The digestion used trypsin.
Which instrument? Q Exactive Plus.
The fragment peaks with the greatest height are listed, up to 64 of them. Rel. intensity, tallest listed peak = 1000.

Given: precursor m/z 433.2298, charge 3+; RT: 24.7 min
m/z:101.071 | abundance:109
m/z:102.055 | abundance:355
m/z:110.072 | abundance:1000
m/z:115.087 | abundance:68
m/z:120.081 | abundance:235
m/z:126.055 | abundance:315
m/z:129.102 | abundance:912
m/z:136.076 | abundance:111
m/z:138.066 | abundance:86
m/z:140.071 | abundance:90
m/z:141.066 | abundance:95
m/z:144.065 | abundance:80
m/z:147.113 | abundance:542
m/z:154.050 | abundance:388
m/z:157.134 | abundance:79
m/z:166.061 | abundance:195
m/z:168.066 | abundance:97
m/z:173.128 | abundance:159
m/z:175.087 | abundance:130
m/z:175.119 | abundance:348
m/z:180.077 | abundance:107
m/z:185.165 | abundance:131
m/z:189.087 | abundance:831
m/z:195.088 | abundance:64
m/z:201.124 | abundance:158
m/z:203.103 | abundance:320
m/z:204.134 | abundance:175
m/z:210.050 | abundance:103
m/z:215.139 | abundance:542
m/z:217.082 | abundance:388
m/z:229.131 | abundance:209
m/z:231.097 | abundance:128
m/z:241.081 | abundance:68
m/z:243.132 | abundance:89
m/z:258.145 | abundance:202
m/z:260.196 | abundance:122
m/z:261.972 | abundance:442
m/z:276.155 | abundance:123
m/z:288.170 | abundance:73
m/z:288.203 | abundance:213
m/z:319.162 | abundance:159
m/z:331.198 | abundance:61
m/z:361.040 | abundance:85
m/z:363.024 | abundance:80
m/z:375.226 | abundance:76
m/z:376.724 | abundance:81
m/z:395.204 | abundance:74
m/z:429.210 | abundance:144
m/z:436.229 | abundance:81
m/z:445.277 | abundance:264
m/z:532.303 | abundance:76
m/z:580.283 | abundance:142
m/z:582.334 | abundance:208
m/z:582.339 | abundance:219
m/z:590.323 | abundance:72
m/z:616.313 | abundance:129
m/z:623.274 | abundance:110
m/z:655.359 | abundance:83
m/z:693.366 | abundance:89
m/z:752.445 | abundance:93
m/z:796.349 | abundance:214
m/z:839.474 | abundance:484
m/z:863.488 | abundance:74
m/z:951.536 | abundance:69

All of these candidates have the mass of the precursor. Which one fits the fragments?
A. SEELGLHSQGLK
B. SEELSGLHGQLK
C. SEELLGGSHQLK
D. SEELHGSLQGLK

The answer is SEELSGLHGQLK, option B. Totals of matched b and y ions: 6 for A, 8 for B, 4 for C and 5 for D.

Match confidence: confident, 99%
Explained peaks: 101.071: imm Q | 102.055: imm E | 110.072: imm H | 129.102: y1-H2O+ | 147.113: y1+ | 189.087: a2+ | 217.082: b2+ | 258.145: int(LSG) | 260.196: y2+ | 376.724: y7++ | 395.204: int(SGLH) | 436.229: int(LHGQ) | 445.277: y4+ | 532.303: y10-H2O++ | 582.334: y5+ | 752.445: y7+ | 839.474: y8+